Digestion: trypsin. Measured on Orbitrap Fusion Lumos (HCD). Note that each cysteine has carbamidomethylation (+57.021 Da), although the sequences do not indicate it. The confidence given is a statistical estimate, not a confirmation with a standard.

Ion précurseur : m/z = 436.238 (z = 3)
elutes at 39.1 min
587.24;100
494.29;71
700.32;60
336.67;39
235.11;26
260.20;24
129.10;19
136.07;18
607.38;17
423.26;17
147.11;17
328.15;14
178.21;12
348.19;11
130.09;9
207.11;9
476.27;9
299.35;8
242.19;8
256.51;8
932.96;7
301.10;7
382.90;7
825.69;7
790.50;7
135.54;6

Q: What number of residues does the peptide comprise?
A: The peptide is 11 residues long.

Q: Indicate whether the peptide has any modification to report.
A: No, nothing to report.

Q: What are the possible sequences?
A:
#1 GEREDLIAYLK: high

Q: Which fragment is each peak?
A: [(129.10, "y1-18"), (130.09, "y1-17"), (136.07, "Imm-Y"), (147.11, "y1"), (207.11, "int(AY-28)"), (235.11, "int(AY)"), (242.19, "y2-18"), (260.20, "y2"), (348.19, "int(IAY)"), (423.26, "y3"), (494.29, "y4"), (587.24, "b5"), (607.38, "y5"), (700.32, "b6")]

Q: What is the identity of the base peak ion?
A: m/z 587.24 is b5: the first 5 residues (GERED), charge 1+.

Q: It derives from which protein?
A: Cytochrome c (CYCS, P62894, Bos taurus), residues 90 to 100.

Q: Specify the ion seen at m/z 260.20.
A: m/z 260.20 is assigned as y2, that is, the last 2 residues (LK), charge 1+.